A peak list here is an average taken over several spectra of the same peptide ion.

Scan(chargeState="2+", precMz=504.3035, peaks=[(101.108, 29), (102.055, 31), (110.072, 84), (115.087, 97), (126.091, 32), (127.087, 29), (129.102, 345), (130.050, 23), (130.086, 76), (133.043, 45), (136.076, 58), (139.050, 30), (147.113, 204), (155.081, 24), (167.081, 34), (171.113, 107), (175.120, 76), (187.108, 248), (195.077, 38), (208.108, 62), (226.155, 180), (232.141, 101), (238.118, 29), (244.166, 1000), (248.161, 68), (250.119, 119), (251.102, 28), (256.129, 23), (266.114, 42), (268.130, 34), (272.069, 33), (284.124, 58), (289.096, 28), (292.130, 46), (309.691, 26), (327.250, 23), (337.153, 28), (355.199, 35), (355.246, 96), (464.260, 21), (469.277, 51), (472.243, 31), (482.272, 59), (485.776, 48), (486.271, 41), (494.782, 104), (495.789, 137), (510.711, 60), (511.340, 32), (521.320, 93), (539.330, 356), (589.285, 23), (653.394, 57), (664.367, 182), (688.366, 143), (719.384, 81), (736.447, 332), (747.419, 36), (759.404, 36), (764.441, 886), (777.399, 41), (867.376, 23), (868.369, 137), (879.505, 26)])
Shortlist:
1. RVVPSPQPK, almost certain
Modifications: none; Share of listed intensity explained: 59%; Order not shown by the fragments: R1-V3, P4-S5, P6-Q7
Ion assignments: {"imm. K": 101.108, "y1-H2O": 129.102, "y1-NH3": 130.086, "y1": 147.113, "y2-H2O": 226.155, "y2": 244.166, "b6-H2O^2": 309.691, "a3": 327.250, "y3-NH3": 355.199, "b3": 355.246, "y4": 469.277, "prec-NH3^2": 495.789, "a5": 511.340, "b5-H2O": 521.320, "b5": 539.330, "a7": 736.447, "b7-NH3": 747.419, "b7": 764.441}

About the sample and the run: Organism(s): Escherichia coli. How were the ions fragmented? By HCD.